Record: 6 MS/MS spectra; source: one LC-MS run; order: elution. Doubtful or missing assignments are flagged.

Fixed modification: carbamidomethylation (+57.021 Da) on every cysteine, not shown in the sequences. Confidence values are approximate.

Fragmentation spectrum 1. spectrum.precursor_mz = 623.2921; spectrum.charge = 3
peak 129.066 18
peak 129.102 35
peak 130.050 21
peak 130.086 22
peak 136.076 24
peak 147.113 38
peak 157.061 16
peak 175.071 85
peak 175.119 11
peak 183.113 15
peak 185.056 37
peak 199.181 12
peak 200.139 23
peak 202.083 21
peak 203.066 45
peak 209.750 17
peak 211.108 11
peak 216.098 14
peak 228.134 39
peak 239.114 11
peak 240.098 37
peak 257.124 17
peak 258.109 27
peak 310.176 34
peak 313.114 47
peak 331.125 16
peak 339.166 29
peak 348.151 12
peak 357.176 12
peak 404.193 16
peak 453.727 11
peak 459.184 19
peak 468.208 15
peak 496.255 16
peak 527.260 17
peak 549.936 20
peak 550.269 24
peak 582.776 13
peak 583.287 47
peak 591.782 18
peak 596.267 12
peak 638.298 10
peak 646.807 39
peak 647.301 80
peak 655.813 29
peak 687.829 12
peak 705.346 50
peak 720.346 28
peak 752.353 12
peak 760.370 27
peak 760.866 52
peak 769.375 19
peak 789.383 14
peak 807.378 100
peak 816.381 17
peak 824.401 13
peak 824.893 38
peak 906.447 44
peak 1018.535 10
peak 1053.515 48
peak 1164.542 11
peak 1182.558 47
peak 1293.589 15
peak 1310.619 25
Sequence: DSQQVQEFVSHSWYK
Certainty: 99%
Monoisotopic mass: 1866.8537 Da | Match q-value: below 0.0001 | Organism: Cupriavidus necator | Order taken from the database: D1-S2
What each peak is:
peak 129.066 18 <none>
peak 129.102 35 <y1-H2O>
peak 130.050 21 <none>
peak 130.086 22 <y1-NH3>
peak 136.076 24 <imm Y>
peak 147.113 38 <y1>
peak 157.061 16 <none>
peak 175.071 85 <a2>
peak 175.119 11 <none>
peak 183.113 15 <none>
peak 185.056 37 <b2-H2O>
peak 199.181 12 <none>
peak 200.139 23 <internal QV-CO>
peak 202.083 21 <none>
peak 203.066 45 <b2>
peak 209.750 17 <none>
peak 211.108 11 <none>
peak 216.098 14 <internal SQ>
peak 228.134 39 <internal QV>
peak 239.114 11 <none>
peak 240.098 37 <internal QE-H2O>
peak 257.124 17 <internal QQ>
peak 258.109 27 <internal QE>
peak 310.176 34 <y2>
peak 313.114 47 <b3-H2O>
peak 331.125 16 <b3>
peak 339.166 29 <internal VQE-H2O>
peak 348.151 12 <none>
peak 357.176 12 <internal VQE>
peak 404.193 16 <y6++>
peak 453.727 11 <y7++>
peak 459.184 19 <b4>
peak 468.208 15 <none>
peak 496.255 16 <y3>
peak 527.260 17 <y8++>
peak 549.936 20 <none>
peak 550.269 24 <none>
peak 582.776 13 <y9-H2O++>
peak 583.287 47 <y4>
peak 591.782 18 <y9++>
peak 596.267 12 <none>
peak 638.298 10 <none>
peak 646.807 39 <y10-H2O++>
peak 647.301 80 <y10-NH3++>
peak 655.813 29 <y10++>
peak 687.829 12 <none>
peak 705.346 50 <y11++>
peak 720.346 28 <y5>
peak 752.353 12 <none>
peak 760.370 27 <y12-H2O++>
peak 760.866 52 <y12-NH3++>
peak 769.375 19 <y12++>
peak 789.383 14 <none>
peak 807.378 100 <y6>
peak 816.381 17 <none>
peak 824.401 13 <y13-H2O++>
peak 824.893 38 <y13-NH3++>
peak 906.447 44 <y7>
peak 1018.535 10 <none>
peak 1053.515 48 <y8>
peak 1164.542 11 <y9-H2O>
peak 1182.558 47 <y9>
peak 1293.589 15 <y10-NH3>
peak 1310.619 25 <y10>

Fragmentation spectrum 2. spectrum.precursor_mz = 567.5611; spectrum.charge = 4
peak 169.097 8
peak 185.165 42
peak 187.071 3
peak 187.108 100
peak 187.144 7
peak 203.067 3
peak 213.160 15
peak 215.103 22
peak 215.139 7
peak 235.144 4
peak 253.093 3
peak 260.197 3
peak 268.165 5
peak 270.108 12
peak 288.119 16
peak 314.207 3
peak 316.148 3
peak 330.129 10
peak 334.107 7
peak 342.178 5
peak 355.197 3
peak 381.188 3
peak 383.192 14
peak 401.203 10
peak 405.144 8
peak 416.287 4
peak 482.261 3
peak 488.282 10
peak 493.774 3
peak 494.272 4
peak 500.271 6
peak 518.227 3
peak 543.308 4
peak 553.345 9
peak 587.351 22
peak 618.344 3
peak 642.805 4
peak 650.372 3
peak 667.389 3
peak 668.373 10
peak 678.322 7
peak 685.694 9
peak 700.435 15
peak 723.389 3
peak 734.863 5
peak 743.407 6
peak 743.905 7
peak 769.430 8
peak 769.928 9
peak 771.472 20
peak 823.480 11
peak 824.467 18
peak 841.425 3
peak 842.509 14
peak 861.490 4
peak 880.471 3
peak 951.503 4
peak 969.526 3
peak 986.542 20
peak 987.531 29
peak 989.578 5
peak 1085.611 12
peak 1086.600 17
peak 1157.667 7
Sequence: VLSDMAIHDKPAFAAIVNQVK
Certainty: 99%
Monoisotopic mass: 2266.2144 Da | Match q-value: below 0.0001 | Organism: Cupriavidus necator | Order taken from the database: S3-D4, A6-I7, H8-K10, P11-A12, N18-K21
What each peak is:
peak 169.097 8 <none>
peak 185.165 42 <a2>
peak 187.071 3 <none>
peak 187.108 100 <none>
peak 187.144 7 <none>
peak 203.067 3 <none>
peak 213.160 15 <b2>
peak 215.103 22 <none>
peak 215.139 7 <none>
peak 235.144 4 <none>
peak 253.093 3 <none>
peak 260.197 3 <none>
peak 268.165 5 <none>
peak 270.108 12 <none>
peak 288.119 16 <none>
peak 314.207 3 <none>
peak 316.148 3 <internal LSD>
peak 330.129 10 <none>
peak 334.107 7 <internal SDM>
peak 342.178 5 <internal VNQ>
peak 355.197 3 <none>
peak 381.188 3 <internal HDK>
peak 383.192 14 <none>
peak 401.203 10 <none>
peak 405.144 8 <internal SDMA>
peak 416.287 4 <none>
peak 482.261 3 <none>
peak 488.282 10 <y4>
peak 493.774 3 <none>
peak 494.272 4 <internal IHDK>
peak 500.271 6 <none>
peak 518.227 3 <none>
peak 543.308 4 <none>
peak 553.345 9 <none>
peak 587.351 22 <y5>
peak 618.344 3 <y17+++>
peak 642.805 4 <none>
peak 650.372 3 <none>
peak 667.389 3 <none>
peak 668.373 10 <none>
peak 678.322 7 <none>
peak 685.694 9 <y19+++>
peak 700.435 15 <y6>
peak 723.389 3 <y20+++>
peak 734.863 5 <none>
peak 743.407 6 <none>
peak 743.905 7 <none>
peak 769.430 8 <y14++>
peak 769.928 9 <y14++ M+1>
peak 771.472 20 <y7>
peak 823.480 11 <none>
peak 824.467 18 <none>
peak 841.425 3 <none>
peak 842.509 14 <y8>
peak 861.490 4 <y16++>
peak 880.471 3 <none>
peak 951.503 4 <none>
peak 969.526 3 <none>
peak 986.542 20 <none>
peak 987.531 29 <none>
peak 989.578 5 <y9>
peak 1085.611 12 <none>
peak 1086.600 17 <none>
peak 1157.667 7 <y11>
Probably mixed in: DVDATIVYGVNHGVLK, charge 3, m/z 567.31; its peaks: b2 215.103, y2 260.197, b3 330.129, y4 416.287, y5 553.345, y6 667.389, y8 823.480, y9 986.542, y10 1085.611

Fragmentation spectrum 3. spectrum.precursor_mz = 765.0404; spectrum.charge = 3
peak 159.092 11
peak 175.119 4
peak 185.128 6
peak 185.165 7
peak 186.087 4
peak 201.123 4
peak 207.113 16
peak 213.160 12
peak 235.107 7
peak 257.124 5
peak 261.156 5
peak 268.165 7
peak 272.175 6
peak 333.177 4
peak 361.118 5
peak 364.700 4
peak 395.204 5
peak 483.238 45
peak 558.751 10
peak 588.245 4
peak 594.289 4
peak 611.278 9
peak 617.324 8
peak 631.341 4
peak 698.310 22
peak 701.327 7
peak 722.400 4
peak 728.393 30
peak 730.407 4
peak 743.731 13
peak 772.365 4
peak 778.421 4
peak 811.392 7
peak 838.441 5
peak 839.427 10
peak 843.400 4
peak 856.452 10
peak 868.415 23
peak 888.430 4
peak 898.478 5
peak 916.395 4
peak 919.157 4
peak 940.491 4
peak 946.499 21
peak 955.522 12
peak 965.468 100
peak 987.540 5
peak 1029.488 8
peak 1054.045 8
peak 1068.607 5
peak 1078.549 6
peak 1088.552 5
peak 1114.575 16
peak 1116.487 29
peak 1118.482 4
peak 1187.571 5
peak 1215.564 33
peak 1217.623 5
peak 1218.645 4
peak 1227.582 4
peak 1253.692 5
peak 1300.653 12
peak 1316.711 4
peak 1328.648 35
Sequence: WIEERGDTEVLPGLSSEYGR
Certainty: 90%
Monoisotopic mass: 2292.1022 Da | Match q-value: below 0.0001 | Organism: Cupriavidus necator | Order taken from the database: W1-E9, S16-E17, Y18-G19
What each peak is:
peak 159.092 11 <imm W>
peak 175.119 4 <y1>
peak 185.128 6 <none>
peak 185.165 7 <none>
peak 186.087 4 <none>
peak 201.123 4 <internal LS>
peak 207.113 16 <none>
peak 213.160 12 <none>
peak 235.107 7 <none>
peak 257.124 5 <none>
peak 261.156 5 <none>
peak 268.165 7 <internal LPG>
peak 272.175 6 <a2>
peak 333.177 4 <none>
peak 361.118 5 <none>
peak 364.700 4 <none>
peak 395.204 5 <y3>
peak 483.238 45 <y9++>
peak 558.751 10 <b9++>
peak 588.245 4 <none>
peak 594.289 4 <none>
peak 611.278 9 <y5>
peak 617.324 8 <none>
peak 631.341 4 <none>
peak 698.310 22 <y6>
peak 701.327 7 <none>
peak 722.400 4 <none>
peak 728.393 30 <none>
peak 730.407 4 <none>
peak 743.731 13 <none>
peak 772.365 4 <none>
peak 778.421 4 <none>
peak 811.392 7 <y7>
peak 838.441 5 <none>
peak 839.427 10 <none>
peak 843.400 4 <none>
peak 856.452 10 <none>
peak 868.415 23 <y8>
peak 888.430 4 <none>
peak 898.478 5 <none>
peak 916.395 4 <none>
peak 919.157 4 <none>
peak 940.491 4 <none>
peak 946.499 21 <none>
peak 955.522 12 <none>
peak 965.468 100 <y9>
peak 987.540 5 <none>
peak 1029.488 8 <none>
peak 1054.045 8 <none>
peak 1068.607 5 <none>
peak 1078.549 6 <y10>
peak 1088.552 5 <none>
peak 1114.575 16 <none>
peak 1116.487 29 <b9>
peak 1118.482 4 <none>
peak 1187.571 5 <a10>
peak 1215.564 33 <b10>
peak 1217.623 5 <none>
peak 1218.645 4 <none>
peak 1227.582 4 <none>
peak 1253.692 5 <none>
peak 1300.653 12 <a11>
peak 1316.711 4 <none>
peak 1328.648 35 <b11>
Probably mixed in: LVVTESGILGQADVK, charge 2, m/z 764.93; its peaks: b2 213.160, y6 617.324, y7 730.407, y10 987.540, y13 1316.711

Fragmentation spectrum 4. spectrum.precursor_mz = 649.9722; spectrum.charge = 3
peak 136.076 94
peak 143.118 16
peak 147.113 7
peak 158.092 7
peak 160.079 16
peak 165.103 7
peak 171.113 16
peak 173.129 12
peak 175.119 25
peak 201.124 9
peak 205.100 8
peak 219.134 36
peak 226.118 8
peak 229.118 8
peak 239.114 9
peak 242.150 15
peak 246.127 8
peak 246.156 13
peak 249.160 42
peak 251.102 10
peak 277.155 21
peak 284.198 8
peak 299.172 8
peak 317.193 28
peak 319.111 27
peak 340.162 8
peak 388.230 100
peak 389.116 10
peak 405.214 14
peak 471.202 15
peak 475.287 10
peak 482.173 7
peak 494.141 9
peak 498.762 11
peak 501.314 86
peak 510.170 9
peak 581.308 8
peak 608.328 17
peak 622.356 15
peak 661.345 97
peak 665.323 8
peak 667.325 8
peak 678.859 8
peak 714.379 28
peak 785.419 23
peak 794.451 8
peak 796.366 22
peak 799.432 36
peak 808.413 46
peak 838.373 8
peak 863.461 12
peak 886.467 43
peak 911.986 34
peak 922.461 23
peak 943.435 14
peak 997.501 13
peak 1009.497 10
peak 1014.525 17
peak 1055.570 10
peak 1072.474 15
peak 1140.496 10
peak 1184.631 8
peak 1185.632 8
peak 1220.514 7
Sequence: YLQGFGGDTSNFCIAAAR
Certainty: 99%
Monoisotopic mass: 1946.8945 Da | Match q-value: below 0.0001 | Organism: Cupriavidus necator | Order taken from the database: Y1-L2, G4-D8
What each peak is:
peak 136.076 94 <imm Y>
peak 143.118 16 <none>
peak 147.113 7 <none>
peak 158.092 7 <y1-NH3>
peak 160.079 16 <none>
peak 165.103 7 <none>
peak 171.113 16 <none>
peak 173.129 12 <none>
peak 175.119 25 <y1>
peak 201.124 9 <none>
peak 205.100 8 <none>
peak 219.134 36 <none>
peak 226.118 8 <none>
peak 229.118 8 <none>
peak 239.114 9 <none>
peak 242.150 15 <internal LQ>
peak 246.127 8 <none>
peak 246.156 13 <y2>
peak 249.160 42 <a2>
peak 251.102 10 <none>
peak 277.155 21 <b2>
peak 284.198 8 <none>
peak 299.172 8 <internal LQG>
peak 317.193 28 <y3>
peak 319.111 27 <none>
peak 340.162 8 <none>
peak 388.230 100 <y4>
peak 389.116 10 <none>
peak 405.214 14 <b3>
peak 471.202 15 <none>
peak 475.287 10 <none>
peak 482.173 7 <none>
peak 494.141 9 <none>
peak 498.762 11 <none>
peak 501.314 86 <y5>
peak 510.170 9 <none>
peak 581.308 8 <none>
peak 608.328 17 <none>
peak 622.356 15 <none>
peak 661.345 97 <y6>
peak 665.323 8 <none>
peak 667.325 8 <none>
peak 678.859 8 <none>
peak 714.379 28 <none>
peak 785.419 23 <none>
peak 794.451 8 <none>
peak 796.366 22 <none>
peak 799.432 36 <none>
peak 808.413 46 <y7>
peak 838.373 8 <b8>
peak 863.461 12 <none>
peak 886.467 43 <none>
peak 911.986 34 <none>
peak 922.461 23 <y8>
peak 943.435 14 <none>
peak 997.501 13 <none>
peak 1009.497 10 <y9>
peak 1014.525 17 <none>
peak 1055.570 10 <none>
peak 1072.474 15 <none>
peak 1140.496 10 <b11>
peak 1184.631 8 <none>
peak 1185.632 8 <none>
peak 1220.514 7 <none>

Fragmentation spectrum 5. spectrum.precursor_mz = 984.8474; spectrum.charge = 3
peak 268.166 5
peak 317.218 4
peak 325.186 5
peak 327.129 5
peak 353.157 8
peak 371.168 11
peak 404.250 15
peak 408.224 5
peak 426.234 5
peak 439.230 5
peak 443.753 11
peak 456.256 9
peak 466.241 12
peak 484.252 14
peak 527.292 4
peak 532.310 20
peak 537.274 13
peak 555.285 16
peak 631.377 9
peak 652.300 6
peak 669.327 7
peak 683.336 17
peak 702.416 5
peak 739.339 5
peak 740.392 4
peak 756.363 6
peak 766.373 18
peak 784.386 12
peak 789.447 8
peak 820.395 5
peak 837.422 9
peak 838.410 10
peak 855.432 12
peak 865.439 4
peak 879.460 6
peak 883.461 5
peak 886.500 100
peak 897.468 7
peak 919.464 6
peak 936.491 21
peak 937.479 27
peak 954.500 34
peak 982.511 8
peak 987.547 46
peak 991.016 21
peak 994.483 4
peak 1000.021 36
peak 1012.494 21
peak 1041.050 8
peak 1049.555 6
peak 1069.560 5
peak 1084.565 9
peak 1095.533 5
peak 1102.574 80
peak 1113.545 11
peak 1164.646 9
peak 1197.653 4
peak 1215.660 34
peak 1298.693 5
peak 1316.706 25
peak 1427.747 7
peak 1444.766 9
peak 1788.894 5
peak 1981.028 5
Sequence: GGGAGALANSVVPIGGTEQTLDTPSAVQSGIK
Certainty: 99%
Monoisotopic mass: 2951.5200 Da | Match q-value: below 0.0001 | Order taken from the database: G1-A6, P13-I14, G15-E18, G30-K32
What each peak is:
peak 268.166 5 <internal PIG>
peak 317.218 4 <y3>
peak 325.186 5 <internal PIGG>
peak 327.129 5 <none>
peak 353.157 8 <b6-H2O>
peak 371.168 11 <b6>
peak 404.250 15 <y4>
peak 408.224 5 <none>
peak 426.234 5 <internal PIGGT>
peak 439.230 5 <none>
peak 443.753 11 <y9++>
peak 456.256 9 <a7>
peak 466.241 12 <b7-H2O>
peak 484.252 14 <b7>
peak 527.292 4 <a8>
peak 532.310 20 <y5>
peak 537.274 13 <b8-H2O>
peak 555.285 16 <b8>
peak 631.377 9 <y6>
peak 652.300 6 <b9-NH3>
peak 669.327 7 <b9>
peak 683.336 17 <none>
peak 702.416 5 <y7>
peak 739.339 5 <b10-NH3>
peak 740.392 4 <none>
peak 756.363 6 <b10>
peak 766.373 18 <none>
peak 784.386 12 <none>
peak 789.447 8 <y8>
peak 820.395 5 <none>
peak 837.422 9 <b11-H2O>
peak 838.410 10 <b11-NH3>
peak 855.432 12 <b11>
peak 865.439 4 <none>
peak 879.460 6 <none>
peak 883.461 5 <none>
peak 886.500 100 <y9>
peak 897.468 7 <none>
peak 919.464 6 <none>
peak 936.491 21 <b12-H2O>
peak 937.479 27 <b12-NH3>
peak 954.500 34 <b12>
peak 982.511 8 <none>
peak 987.547 46 <y10>
peak 991.016 21 <y20-H2O++>
peak 994.483 4 <none>
peak 1000.021 36 <y20++>
peak 1012.494 21 <none>
peak 1041.050 8 <y21-NH3++>
peak 1049.555 6 <y21++>
peak 1069.560 5 <none>
peak 1084.565 9 <y11-H2O>
peak 1095.533 5 <none>
peak 1102.574 80 <y11>
peak 1113.545 11 <none>
peak 1164.646 9 <b14>
peak 1197.653 4 <y12-H2O>
peak 1215.660 34 <y12>
peak 1298.693 5 <y13-H2O>
peak 1316.706 25 <y13>
peak 1427.747 7 <y14-NH3>
peak 1444.766 9 <y14>
peak 1788.894 5 <y18>
peak 1981.028 5 <y20-H2O>

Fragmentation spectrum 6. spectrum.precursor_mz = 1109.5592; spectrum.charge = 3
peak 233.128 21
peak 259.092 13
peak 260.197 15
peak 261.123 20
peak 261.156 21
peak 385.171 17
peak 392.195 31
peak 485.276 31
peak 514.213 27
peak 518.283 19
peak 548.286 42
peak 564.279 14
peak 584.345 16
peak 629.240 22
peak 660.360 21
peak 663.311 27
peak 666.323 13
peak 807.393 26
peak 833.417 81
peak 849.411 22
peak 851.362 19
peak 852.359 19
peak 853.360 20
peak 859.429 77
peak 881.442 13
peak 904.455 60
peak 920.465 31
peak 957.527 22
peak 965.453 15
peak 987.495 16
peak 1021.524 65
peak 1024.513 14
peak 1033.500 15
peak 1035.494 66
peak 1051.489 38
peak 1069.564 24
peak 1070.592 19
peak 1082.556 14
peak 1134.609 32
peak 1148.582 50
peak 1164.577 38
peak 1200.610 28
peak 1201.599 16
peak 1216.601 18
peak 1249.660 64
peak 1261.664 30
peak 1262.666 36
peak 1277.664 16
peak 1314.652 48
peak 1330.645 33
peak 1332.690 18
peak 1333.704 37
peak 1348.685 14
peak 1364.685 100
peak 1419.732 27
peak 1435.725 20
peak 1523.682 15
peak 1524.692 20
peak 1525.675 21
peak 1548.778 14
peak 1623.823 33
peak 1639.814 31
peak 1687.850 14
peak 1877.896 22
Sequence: IETRFPDPLM(ox)NPYLGFSALLMAGLDGVMNK
Certainty: 80%
Could also be: IETRFPDPLMNPYLGFSALLM(ox)AGLDGVMNK (20%)
The peaks do not settle the modification site.
Organism: Cupriavidus necator
What each peak is under the best match:
peak 233.128 21 <none>
peak 259.092 13 <none>
peak 260.197 15 <none>
peak 261.123 20 <none>
peak 261.156 21 <y2>
peak 385.171 17 <none>
peak 392.195 31 <y3>
peak 485.276 31 <none>
peak 514.213 27 <none>
peak 518.283 19 <none>
peak 548.286 42 <y5>
peak 564.279 14 <none>
peak 584.345 16 <none>
peak 629.240 22 <none>
peak 660.360 21 <none>
peak 663.311 27 <y6>
peak 666.323 13 <none>
peak 807.393 26 <none>
peak 833.417 81 <y8>
peak 849.411 22 <none>
peak 851.362 19 <none>
peak 852.359 19 <none>
peak 853.360 20 <none>
peak 859.429 77 <b7>
peak 881.442 13 <none>
peak 904.455 60 <y9>
peak 920.465 31 <none>
peak 957.527 22 <none>
peak 965.453 15 <none>
peak 987.495 16 <none>
peak 1021.524 65 <none>
peak 1024.513 14 <none>
peak 1033.500 15 <b18++>
peak 1035.494 66 <y10>
peak 1051.489 38 <none>
peak 1069.564 24 <b9>
peak 1070.592 19 <none>
peak 1082.556 14 <none>
peak 1134.609 32 <none>
peak 1148.582 50 <y11>
peak 1164.577 38 <none>
peak 1200.610 28 <none>
peak 1201.599 16 <none>
peak 1216.601 18 <b10>
peak 1249.660 64 <none>
peak 1261.664 30 <y12>
peak 1262.666 36 <y12 M+1>
peak 1277.664 16 <none>
peak 1314.652 48 <none>
peak 1330.645 33 <b11>
peak 1332.690 18 <y13>
peak 1333.704 37 <none>
peak 1348.685 14 <none>
peak 1364.685 100 <none>
peak 1419.732 27 <y14>
peak 1435.725 20 <none>
peak 1523.682 15 <none>
peak 1524.692 20 <none>
peak 1525.675 21 <none>
peak 1548.778 14 <y15-H2O>
peak 1623.823 33 <y16>
peak 1639.814 31 <none>
peak 1687.850 14 <none>
peak 1877.896 22 <none>

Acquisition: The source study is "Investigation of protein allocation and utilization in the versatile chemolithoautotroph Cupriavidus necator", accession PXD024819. The sample is from Cupriavidus necator H16. Experimental condition: strain: H16 (DSM 428); genome: GCA_000009285.2; material: whole cells; setting: chemostat steady state; medium: minimal medium, ammonium limitation (fructose carbon source); dilution rate: 0.20 per hour. Digestion of the proteins employed trypsin. Instrument: Q Exactive HF; fragmentation: HCD.